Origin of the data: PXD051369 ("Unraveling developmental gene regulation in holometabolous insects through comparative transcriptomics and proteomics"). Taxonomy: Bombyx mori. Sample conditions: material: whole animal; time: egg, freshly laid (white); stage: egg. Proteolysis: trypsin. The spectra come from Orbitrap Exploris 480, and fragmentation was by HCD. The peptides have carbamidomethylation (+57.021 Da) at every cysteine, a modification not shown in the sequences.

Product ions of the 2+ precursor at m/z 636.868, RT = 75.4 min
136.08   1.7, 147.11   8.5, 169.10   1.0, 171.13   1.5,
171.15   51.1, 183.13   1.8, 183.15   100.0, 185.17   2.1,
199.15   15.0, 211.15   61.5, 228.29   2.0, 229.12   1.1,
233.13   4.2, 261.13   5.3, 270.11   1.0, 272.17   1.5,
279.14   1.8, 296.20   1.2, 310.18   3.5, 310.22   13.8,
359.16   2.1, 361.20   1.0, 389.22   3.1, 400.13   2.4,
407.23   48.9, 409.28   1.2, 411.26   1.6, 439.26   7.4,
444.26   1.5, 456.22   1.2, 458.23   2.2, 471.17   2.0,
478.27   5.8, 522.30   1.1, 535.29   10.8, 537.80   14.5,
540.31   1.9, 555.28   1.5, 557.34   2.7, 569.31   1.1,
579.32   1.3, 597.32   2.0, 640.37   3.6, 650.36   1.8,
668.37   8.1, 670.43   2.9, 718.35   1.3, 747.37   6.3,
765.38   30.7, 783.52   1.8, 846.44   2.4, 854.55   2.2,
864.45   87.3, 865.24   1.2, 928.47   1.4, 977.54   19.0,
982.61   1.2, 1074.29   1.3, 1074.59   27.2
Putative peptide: VVPIVETGAPYK
Probability: 0.99
Modified residues: none; Elemental formula: C60H97N13O17; Share of listed intensity explained: 90%; Bonds covered: 9 of 11; Protein: SHSP domain-containing protein (A0A8R2LV58); Taxon: Bombyx mori; Order not fixed by the main ion series: E6-T7
Fragment assignments: imm. Y = 136.08, y1 = 147.11, a2 = 171.15, PI-CO internal = 183.15, b2 = 199.15, PI internal = 211.15, VE internal = 229.12, PY-CO internal = 233.13, PY internal = 261.13, b3 = 296.20, y2 = 310.18, VPI internal = 310.22, ETGA internal = 359.16, y3-H2O = 389.22, y3 = 407.23, b4 = 409.28, PIVE internal = 439.26, y4 = 478.27, y5 = 535.29, y10²⁺ = 537.80, PIVETG internal = 597.32, y7-H2O = 747.37, y7 = 765.38, y8-H2O = 846.44, y8 = 864.45, y9 = 977.54, y10 = 1074.59
Looks chimeric with: ECQALILAPTR [z=2] - y4 = 444.26, y5 = 557.34, y6 = 670.43, y8 = 854.55, y9 = 982.61